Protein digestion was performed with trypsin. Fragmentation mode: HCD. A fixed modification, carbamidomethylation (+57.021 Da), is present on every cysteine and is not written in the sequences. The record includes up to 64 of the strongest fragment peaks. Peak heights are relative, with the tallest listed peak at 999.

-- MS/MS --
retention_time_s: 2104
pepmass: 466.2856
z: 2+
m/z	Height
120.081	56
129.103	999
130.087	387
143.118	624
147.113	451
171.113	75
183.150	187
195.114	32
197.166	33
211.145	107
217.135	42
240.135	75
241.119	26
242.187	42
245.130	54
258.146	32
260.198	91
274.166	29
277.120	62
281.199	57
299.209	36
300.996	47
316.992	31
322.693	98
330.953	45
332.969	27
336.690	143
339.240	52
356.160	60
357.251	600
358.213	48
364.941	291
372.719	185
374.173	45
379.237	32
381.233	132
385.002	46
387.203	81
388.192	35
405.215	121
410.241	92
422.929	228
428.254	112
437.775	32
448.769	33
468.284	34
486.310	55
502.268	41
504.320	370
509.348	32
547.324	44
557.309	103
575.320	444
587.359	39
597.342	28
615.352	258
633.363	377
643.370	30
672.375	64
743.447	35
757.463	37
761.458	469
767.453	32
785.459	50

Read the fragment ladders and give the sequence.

Precursor neutral mass is 930.557 Da (m/z 466.2856, charge state 2+).

y series, C-terminal end first, starting from the mass of water plus a proton (19.018):
y1 147.113: +128.095 = K
y2 260.198: +113.085 = L/I
y3 357.251: +97.053 = P
y4 504.320: +147.069 = F
y5 633.363: +129.043 = E
y6 761.458: +128.095 = K
From: last y ion; to: whole peptide (MH+); difference: 170.11 = a gap that may be A + V, or G + L/I (this step gives no order)

b series | from N-terminus | start H+ (1.007):
b2 171.113: +170.106 = a gap that may be A + V, or G + L/I (this step gives no order)
b3 299.209: +128.096 = K
b4 428.254: +129.045 = E
b5 575.320: +147.066 = F
b6 672.375: +97.055 = P
b7 785.459: +113.084 = L/I
Going from the last b ion to the whole peptide (MH+ minus water): 128.09 = K

That gives <170.106>KEFPLK; these steps do not settle the rest. I and L are not distinguished.

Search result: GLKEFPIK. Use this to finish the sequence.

GL accounts for the 170.106 gap (calc. 170.106).
Calculated mass 930.554 Da; observed 930.557 Da.

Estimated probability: 99%
Ion assignments: y1 at 147.113, y2 at 260.198, y3 at 357.251, y4 at 504.320, y5 at 633.363, y6 at 761.458, y6^2 at 381.233, y7^2 at 437.775, b2 at 171.113, b3 at 299.209, b4 at 428.254, b5 at 575.320, b6 at 672.375, b6^2 at 336.690, b7 at 785.459, y1-18 at 129.103, y1-17 at 130.087, y2-18 at 242.187, y3-18 at 339.240, y4-18 at 486.310, y5-18 at 615.352, y6-18 at 743.447, y6-17^2 at 372.719, b3-18 at 281.199, b4-18 at 410.241, b5-18 at 557.309, b7-18 at 767.453, a2 at 143.118, a5 at 547.324, a7 at 757.463, internal PI-28 at 183.150, internal PI at 211.145, internal FP-28 at 217.135, internal KE-18 at 240.135, internal FP at 245.130, internal KE at 258.146, internal EF at 277.120, internal EFP-18 at 356.160, internal FPI at 358.213, internal EFP at 374.173, internal KEF-18 at 387.203, internal KEF at 405.215, internal KEFP at 502.268, imm(F) at 120.081